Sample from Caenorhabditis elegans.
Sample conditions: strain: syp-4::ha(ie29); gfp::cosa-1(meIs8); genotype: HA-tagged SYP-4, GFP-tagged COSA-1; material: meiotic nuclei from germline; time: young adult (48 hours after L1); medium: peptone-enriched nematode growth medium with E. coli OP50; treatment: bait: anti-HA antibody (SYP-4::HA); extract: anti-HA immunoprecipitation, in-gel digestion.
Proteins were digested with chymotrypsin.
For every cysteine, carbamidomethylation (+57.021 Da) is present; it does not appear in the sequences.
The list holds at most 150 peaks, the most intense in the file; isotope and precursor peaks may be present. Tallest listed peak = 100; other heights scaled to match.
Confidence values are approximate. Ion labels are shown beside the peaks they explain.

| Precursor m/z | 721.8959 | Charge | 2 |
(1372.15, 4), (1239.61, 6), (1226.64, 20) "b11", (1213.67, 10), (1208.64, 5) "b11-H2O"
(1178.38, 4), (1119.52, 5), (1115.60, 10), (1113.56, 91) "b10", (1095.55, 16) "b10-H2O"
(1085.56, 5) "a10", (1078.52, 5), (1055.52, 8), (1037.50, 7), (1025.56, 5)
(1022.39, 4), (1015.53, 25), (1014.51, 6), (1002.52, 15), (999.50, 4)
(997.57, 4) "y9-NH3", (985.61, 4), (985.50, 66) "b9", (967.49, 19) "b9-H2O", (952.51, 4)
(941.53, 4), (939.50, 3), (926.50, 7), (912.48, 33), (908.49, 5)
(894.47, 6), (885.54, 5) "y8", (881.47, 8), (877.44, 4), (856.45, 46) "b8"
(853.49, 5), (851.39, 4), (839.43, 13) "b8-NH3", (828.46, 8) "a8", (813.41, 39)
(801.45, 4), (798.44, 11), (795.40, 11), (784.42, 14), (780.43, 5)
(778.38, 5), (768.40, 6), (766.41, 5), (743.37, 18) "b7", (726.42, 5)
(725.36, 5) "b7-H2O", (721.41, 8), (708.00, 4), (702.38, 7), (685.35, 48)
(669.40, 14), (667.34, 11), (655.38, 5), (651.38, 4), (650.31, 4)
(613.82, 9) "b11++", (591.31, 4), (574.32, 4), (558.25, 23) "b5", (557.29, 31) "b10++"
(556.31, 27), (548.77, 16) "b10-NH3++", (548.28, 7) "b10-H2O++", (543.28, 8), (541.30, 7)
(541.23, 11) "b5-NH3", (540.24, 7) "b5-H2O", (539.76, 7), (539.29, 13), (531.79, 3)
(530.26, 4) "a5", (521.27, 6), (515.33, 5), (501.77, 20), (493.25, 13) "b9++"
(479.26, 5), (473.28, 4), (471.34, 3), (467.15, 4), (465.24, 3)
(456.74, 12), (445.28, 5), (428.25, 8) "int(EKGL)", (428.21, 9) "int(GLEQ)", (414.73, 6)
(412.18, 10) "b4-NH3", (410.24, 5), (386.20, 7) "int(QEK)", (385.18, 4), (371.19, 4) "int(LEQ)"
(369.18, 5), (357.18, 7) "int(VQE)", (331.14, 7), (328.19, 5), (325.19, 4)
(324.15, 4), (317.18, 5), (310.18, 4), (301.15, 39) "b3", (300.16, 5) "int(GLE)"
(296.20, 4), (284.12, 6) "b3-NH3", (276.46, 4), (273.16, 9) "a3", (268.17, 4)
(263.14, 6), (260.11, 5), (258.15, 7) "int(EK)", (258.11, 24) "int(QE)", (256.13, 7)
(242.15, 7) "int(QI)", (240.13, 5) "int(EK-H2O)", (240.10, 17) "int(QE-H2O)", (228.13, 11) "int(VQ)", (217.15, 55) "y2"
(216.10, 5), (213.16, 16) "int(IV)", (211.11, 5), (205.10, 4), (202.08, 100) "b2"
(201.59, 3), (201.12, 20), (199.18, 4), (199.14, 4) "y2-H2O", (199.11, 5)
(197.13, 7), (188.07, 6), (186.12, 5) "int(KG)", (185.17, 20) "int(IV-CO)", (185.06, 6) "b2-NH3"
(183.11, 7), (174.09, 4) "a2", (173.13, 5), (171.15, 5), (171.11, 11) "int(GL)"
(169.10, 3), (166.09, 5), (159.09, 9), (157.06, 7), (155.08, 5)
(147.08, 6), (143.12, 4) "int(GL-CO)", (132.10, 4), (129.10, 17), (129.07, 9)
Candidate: SNVQEKGLEQIVV
Estimated confidence: 99%
Lower-ranked matches: none found
Mods: none
Monoisotopic mass: 1441.7777 Da
Intensity explained: 52%
Backbone bonds with an ion: 8 of 12
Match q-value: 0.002
Source protein: Vitellogenin-6 (vit-6, P18948)
Protein positions: 751-763
Organism: Caenorhabditis elegans
Precursor neutral mass: 1441.777 Da
Peptide ends: one end was not made by the enzyme
Order taken from the database: S1-N2, Q4-E5, K6-G7